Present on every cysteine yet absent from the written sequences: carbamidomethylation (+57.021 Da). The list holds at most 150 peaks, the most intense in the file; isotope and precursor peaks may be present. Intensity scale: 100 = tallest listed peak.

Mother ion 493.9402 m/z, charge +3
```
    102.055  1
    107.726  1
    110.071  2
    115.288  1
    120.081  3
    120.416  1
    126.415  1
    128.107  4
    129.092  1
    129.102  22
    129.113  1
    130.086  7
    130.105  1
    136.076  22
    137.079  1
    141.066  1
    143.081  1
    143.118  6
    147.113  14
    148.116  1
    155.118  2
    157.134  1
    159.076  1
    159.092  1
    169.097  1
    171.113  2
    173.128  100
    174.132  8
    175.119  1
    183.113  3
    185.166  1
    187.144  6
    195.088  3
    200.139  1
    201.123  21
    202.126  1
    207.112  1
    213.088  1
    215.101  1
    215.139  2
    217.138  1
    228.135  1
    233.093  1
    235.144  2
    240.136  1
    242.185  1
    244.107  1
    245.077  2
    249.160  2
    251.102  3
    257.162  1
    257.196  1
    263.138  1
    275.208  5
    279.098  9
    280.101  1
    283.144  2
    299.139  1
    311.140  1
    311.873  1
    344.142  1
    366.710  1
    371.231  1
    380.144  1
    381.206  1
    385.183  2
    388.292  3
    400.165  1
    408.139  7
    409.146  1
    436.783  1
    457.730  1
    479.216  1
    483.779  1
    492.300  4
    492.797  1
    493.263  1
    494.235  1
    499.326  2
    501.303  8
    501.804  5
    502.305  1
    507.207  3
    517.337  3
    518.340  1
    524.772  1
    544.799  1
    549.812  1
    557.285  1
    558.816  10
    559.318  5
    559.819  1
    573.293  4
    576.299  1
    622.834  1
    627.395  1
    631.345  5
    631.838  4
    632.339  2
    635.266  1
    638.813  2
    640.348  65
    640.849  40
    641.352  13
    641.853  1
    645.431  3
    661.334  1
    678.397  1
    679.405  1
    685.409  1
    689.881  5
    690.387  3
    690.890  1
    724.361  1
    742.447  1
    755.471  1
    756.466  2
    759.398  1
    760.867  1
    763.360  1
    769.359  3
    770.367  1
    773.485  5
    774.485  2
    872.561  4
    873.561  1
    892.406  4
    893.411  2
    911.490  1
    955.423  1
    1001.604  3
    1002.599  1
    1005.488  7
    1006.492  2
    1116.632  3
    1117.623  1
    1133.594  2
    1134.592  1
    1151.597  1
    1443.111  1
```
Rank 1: TVYDEVQKEIKK - 0.99
Monoisotopic mass: 1478.7981 Da | Matched intensity: 81% | Precursor neutral mass: 1478.799 Da
Explained peaks:
147.113 → y(1)
275.208 → y(2)
388.292 → y(3)
517.337 → y(4)
645.431 → y(5)
773.485 → y(6)
872.561 → y(7)
436.783 → y(7)++
1001.604 → y(8)
501.303 → y(8)++
1116.632 → y(9)
558.816 → y(9)++
640.348 → y(10)++
689.881 → y(11)++
201.123 → b(2)
479.216 → b(4)
129.102 → y(1)-H2O
130.086 → y(1)-NH3
257.196 → y(2)-H2O
499.326 → y(4)-H2O
755.471 → y(6)-H2O
756.466 → y(6)-NH3
492.300 → y(8)-H2O++
549.812 → y(9)-H2O++
631.345 → y(10)-H2O++
631.838 → y(10)-NH3++
183.113 → b(2)-H2O
173.128 → a(2)
200.139 → int VQ-CO
228.135 → int VQ
235.144 → int VY-CO
242.185 → int IK
245.077 → int DE
251.102 → int YD-CO
257.162 → int QK
263.138 → int VY
279.098 → int YD
371.231 → int KEI
408.139 → int YDE
507.207 → int VYDE
102.055 → imm E
136.076 → imm Y
130.105 → y(1)-H2O iso1
137.079 → imm Y iso1
148.116 → y(1) iso1
174.132 → a(2) iso1
202.126 → b(2) iso1
280.101 → int YD iso1
409.146 → int YDE iso1
492.797 → y(8)-H2O++ iso1
501.804 → y(8)++ iso1
502.305 → y(8)++ iso2
518.340 → y(4) iso1
559.318 → y(9)++ iso1
559.819 → y(9)++ iso2
632.339 → y(10)-NH3++ iso1
640.849 → y(10)++ iso1
641.352 → y(10)++ iso2
641.853 → y(10)++ iso3
690.387 → y(11)++ iso1
690.890 → y(11)++ iso2
774.485 → y(6) iso1
873.561 → y(7) iso1
1002.599 → y(8) iso1

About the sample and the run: Digestion of the proteins employed trypsin.